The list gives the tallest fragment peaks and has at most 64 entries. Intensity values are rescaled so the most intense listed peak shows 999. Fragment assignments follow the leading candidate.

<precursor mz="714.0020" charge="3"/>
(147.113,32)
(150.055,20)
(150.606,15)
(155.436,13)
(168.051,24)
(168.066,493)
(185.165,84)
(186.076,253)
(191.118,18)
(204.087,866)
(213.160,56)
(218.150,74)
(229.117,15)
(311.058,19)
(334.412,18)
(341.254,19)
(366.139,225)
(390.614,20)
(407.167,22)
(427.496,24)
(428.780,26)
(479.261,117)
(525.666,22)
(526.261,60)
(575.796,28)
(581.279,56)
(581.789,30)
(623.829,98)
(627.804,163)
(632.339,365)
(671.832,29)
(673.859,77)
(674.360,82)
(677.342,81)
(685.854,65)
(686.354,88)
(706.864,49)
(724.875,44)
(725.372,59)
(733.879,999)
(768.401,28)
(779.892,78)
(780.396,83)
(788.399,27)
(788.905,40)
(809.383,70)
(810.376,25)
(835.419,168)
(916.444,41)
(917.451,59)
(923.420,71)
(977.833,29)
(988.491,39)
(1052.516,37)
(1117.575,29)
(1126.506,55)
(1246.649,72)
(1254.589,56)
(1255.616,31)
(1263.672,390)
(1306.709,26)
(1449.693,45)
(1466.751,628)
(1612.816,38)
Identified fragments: {"Y1++": 733.879, "oxonium HexNAc": 204.087, "Y1": 1466.751, "oxonium HexNAc-2H2O": 168.066, "Y0": 1263.672, "Y0++": 632.339, "oxonium HexNAc-H2O": 186.076, "oxonium HexHexNAc": 366.139, "Y2++": 835.419, "y4": 479.261, "a2": 185.165, "y2": 218.150, "y8": 923.420, "y7": 809.383, "y9++": 526.261, "b2": 213.160, "Y3++": 916.444, "Y1+Fuc": 1612.816, "y1": 147.113, "y10++": 575.796, "b3": 341.254}
Interpretation: IVKN(HexNAc2Hex2Fuc1)NTDNFAK [90%]
Modified residues: an N-glycan of composition HexNAc2Hex2Fuc1 on N4
Share of listed intensity explained: 72%
Bond coverage: 7 of 10
Observed mass: 2138.984 Da
Residues whose order the peaks leave open: N5-D7, N8-F9

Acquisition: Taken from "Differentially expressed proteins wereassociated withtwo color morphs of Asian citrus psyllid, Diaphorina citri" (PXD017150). The biological source of the sample is Diaphorina citri. The study compares protein profiles of blue and non-blue (gray and yellow) color morphs of the Asian citrus psyllid, which differ in flight capacity and in how efficiently they transmit the Huanglongbing-associated bacterium. It also asks how infection with that bacterium changes the abundance of immunity-related proteins in each morph. Proteolysis was carried out with trypsin. Run on Q Exactive.